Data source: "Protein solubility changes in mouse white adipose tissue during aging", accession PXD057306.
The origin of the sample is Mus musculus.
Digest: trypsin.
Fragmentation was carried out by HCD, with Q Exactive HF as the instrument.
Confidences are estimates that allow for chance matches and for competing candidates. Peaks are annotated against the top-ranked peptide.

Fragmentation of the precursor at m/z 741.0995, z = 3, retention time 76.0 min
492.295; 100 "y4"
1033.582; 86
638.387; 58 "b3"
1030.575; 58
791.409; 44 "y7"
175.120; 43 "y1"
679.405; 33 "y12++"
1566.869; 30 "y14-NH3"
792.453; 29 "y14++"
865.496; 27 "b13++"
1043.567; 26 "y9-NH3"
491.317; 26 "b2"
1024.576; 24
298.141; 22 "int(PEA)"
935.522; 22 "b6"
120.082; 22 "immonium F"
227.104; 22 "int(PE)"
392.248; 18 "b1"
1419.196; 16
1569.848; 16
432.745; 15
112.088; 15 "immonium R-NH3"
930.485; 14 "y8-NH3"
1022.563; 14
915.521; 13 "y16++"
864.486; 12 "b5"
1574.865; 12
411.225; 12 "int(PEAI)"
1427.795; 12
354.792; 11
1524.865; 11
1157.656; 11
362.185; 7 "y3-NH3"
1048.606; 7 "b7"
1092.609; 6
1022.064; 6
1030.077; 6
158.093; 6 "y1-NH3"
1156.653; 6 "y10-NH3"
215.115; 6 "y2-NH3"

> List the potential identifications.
{"[+304.2071]-SVFPEAIIIRPSDIFGR": 0.99}